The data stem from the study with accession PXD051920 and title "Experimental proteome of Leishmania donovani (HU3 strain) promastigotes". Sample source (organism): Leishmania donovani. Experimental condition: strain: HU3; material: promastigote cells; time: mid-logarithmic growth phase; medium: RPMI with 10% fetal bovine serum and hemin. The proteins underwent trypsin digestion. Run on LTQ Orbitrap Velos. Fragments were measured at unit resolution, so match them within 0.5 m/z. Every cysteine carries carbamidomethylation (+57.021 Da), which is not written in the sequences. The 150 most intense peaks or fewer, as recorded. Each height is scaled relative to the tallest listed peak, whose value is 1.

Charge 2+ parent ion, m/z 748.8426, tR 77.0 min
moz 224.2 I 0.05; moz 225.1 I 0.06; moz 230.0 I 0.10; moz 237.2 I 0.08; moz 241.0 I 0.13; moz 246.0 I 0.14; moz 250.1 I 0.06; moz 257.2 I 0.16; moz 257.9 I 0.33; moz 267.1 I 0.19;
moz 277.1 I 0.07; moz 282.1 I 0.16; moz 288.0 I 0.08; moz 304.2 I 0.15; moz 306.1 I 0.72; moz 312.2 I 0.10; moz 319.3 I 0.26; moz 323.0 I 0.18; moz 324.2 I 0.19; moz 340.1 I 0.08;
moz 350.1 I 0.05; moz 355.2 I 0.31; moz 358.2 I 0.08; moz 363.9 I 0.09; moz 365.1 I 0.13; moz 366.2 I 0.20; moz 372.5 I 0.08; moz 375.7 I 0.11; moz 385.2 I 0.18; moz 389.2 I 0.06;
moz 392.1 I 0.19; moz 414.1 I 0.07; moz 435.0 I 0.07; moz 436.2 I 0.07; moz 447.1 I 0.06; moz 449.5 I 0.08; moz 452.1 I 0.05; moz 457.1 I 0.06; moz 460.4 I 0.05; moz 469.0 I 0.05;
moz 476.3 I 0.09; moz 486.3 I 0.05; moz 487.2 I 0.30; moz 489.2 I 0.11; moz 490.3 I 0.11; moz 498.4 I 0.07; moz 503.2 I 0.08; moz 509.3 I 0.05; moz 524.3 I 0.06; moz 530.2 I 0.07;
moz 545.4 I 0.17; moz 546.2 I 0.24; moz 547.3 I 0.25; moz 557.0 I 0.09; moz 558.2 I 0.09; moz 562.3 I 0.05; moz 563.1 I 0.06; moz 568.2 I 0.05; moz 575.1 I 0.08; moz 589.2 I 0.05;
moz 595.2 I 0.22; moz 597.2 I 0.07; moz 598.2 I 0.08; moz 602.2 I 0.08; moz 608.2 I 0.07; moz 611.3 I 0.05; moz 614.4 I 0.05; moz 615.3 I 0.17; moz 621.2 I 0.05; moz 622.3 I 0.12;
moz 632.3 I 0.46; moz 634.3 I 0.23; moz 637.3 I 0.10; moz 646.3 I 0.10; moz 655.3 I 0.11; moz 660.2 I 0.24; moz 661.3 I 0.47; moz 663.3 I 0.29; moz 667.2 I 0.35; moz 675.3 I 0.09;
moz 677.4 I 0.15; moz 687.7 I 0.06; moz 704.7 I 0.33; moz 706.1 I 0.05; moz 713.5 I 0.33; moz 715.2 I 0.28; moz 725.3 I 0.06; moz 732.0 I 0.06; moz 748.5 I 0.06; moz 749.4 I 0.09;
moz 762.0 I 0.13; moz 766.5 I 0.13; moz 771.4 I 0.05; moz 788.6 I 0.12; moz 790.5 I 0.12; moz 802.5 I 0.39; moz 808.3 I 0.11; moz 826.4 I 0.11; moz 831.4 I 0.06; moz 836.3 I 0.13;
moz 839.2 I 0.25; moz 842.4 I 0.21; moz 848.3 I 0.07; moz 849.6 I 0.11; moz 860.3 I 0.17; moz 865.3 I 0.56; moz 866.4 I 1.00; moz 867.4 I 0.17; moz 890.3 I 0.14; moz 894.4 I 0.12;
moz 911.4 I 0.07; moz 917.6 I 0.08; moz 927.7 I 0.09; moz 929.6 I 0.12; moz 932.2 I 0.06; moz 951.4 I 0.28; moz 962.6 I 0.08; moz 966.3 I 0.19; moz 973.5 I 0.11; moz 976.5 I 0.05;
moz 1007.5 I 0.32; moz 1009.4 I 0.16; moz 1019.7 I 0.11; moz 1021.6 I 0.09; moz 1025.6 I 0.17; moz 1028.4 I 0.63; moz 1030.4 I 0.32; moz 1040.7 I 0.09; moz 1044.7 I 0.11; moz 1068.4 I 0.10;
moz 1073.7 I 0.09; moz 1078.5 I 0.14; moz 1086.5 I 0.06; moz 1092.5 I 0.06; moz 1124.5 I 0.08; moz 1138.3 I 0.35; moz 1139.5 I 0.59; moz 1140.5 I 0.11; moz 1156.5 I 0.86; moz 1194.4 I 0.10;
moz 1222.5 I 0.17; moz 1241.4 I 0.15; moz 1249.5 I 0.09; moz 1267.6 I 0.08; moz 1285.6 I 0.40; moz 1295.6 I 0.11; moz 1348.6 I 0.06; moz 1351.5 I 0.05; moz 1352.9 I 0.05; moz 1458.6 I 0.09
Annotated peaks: b3-NH3 324.2 | b4-NH3 452.1 | y4 489.2 | y5 546.2 | b5-NH3 615.3 | b5 632.3 | y6 661.3 | y7 808.3 | b7 836.3 | y8-NH3 848.3 | y8 865.3 | b8 951.4 | y9 1028.4 | y10 1156.5 | b11 1222.5 | y11-H2O 1267.6 | y11 1285.6
Possible peptides:
1. NPEQYGFDGDVQK	0.99
Error: +8.5 ppm
Measured neutral mass: 1495.671 Da
Order not fixed by the main ion series: N1-P2, D10-V11, Q12-K13